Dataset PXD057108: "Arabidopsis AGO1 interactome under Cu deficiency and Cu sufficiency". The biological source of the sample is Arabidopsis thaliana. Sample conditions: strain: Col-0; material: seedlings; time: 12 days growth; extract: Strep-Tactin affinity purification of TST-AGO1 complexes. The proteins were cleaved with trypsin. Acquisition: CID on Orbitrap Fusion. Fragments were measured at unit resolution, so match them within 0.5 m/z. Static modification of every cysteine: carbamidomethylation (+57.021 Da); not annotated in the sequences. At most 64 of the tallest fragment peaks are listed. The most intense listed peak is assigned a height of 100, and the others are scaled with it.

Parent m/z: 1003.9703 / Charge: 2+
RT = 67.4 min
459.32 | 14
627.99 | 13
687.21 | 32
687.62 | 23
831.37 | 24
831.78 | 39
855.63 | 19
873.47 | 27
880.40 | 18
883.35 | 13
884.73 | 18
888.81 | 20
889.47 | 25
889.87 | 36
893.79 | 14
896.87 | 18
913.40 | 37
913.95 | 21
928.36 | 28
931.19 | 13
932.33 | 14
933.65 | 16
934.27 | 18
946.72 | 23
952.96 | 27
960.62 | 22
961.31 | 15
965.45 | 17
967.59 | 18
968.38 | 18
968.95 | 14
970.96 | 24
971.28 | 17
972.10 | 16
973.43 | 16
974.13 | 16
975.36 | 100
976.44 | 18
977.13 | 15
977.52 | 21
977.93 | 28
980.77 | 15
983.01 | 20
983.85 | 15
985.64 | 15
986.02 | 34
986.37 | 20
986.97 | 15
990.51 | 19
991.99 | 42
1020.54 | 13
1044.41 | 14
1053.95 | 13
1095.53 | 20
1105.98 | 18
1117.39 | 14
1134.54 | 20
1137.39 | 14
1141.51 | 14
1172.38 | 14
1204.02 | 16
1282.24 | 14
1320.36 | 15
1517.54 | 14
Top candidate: TEDPLDSDNFSVDLNGLR [90%]
Elemental formula: C84H131N23O34 | Error: +1.6 ppm | Cleavages seen: 4 of 17 | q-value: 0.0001
Fragment matches: 459.32 is y4, 687.21 is y6, 831.78 is y15^2, 873.47 is y8 or b8, 1020.54 is y9, 1117.39 is b10-17, 1134.54 is y10 or b10